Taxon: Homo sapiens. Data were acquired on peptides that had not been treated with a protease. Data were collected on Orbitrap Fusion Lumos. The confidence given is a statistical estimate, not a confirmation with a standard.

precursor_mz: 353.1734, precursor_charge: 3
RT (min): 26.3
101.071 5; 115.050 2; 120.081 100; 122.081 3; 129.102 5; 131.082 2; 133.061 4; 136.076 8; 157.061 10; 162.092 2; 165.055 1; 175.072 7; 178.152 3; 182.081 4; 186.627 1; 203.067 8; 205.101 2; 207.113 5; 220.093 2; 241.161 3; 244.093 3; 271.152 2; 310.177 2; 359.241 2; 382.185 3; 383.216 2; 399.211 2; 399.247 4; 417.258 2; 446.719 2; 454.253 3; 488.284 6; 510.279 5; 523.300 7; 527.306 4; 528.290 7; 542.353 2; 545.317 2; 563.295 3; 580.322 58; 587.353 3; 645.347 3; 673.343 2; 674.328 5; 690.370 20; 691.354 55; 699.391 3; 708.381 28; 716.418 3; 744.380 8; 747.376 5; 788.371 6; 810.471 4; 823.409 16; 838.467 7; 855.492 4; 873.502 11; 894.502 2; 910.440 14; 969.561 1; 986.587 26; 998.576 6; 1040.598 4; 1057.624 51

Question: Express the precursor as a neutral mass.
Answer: It comes to 1056.498 Da, via (m/z − 1.00728) × 3.

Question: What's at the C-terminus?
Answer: It is tyrosine (Y).

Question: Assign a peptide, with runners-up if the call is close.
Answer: {"FSDQGGRKY": 0.99}

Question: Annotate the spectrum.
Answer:
182.081 y1
310.177 y2
523.300 y4
580.322 y5
708.381 y6
823.409 y7
910.440 y8
563.295 y5-NH3
691.354 y6-NH3
446.719 y8-H2O++
207.113 a2
115.050 GG internal
175.072 SD-CO internal
203.067 SD internal
244.093 DQ internal
271.152 GGR internal
399.211 QGGR internal
399.247 GGRK internal
101.071 imm. Q
120.081 imm. F
136.076 imm. Y
Apparently also in the isolation window: RRSAVERLA, charge 3, m/z 353.21; its peaks: y3 359.241, y4 488.284, y5 587.353, b6 699.391, b7 855.492